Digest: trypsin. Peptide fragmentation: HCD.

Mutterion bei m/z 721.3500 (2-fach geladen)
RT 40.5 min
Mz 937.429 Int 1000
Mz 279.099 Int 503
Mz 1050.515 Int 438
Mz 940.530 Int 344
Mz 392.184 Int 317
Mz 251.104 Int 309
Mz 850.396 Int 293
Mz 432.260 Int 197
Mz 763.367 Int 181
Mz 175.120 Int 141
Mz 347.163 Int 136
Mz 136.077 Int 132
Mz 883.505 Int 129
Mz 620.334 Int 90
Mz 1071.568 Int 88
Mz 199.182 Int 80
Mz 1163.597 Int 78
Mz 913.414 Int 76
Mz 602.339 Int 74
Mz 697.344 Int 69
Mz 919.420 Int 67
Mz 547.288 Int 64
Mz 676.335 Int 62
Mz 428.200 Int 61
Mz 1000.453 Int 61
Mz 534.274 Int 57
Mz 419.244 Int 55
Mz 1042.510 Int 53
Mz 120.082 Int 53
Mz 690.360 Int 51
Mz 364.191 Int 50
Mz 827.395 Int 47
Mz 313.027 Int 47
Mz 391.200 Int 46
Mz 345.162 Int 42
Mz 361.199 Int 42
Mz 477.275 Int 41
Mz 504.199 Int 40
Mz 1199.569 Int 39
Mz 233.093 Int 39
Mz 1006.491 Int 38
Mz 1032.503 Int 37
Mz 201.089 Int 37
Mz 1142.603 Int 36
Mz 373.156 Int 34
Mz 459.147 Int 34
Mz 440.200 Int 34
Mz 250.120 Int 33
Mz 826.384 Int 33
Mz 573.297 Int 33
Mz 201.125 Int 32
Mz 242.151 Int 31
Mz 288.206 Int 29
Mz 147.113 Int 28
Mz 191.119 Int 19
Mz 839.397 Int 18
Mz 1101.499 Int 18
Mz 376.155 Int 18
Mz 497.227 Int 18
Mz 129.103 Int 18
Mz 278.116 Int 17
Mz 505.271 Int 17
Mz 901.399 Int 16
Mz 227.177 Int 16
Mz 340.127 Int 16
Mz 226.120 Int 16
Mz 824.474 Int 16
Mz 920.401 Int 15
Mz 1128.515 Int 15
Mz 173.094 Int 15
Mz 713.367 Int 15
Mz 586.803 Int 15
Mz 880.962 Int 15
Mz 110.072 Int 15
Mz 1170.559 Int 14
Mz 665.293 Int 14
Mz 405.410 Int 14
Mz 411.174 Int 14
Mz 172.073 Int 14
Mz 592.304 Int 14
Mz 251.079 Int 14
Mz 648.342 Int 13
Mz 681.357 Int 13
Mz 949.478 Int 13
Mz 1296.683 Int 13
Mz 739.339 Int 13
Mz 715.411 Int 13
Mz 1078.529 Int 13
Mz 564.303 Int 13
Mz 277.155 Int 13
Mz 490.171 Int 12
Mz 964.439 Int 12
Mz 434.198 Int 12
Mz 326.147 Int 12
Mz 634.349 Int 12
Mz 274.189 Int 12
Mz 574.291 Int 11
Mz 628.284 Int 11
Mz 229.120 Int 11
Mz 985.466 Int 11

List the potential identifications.
N[+0.9840]YLLSSSEDGTVR
Confidence in the match: very strong
Could also be: none found

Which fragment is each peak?
937.43 y(9); 279.10 b(2); 1050.52 y(10); 392.18 b(3); 251.10 a(2); 850.40 y(8); 432.26 y(4); 763.37 y(7); 175.12 y(1); 136.08 immonium Y; 199.18 int(LL-CO); 1163.60 y(11); 919.42 y(9)-H2O; 547.29 y(5); 676.34 y(6); 364.19 a(3); 477.28 a(4); 1032.50 y(10)-H2O; 573.30 y(11)-H2O++; 201.13 int(LS); 505.27 b(4); 227.18 int(LL); 920.40 y(9)-NH3; 592.30 b(5); 277.16 int(YL); 274.19 y(2); 574.29 b(5)-H2O

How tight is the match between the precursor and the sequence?
By calculation the m/z is 721.3439, which means an error of +8.5 ppm.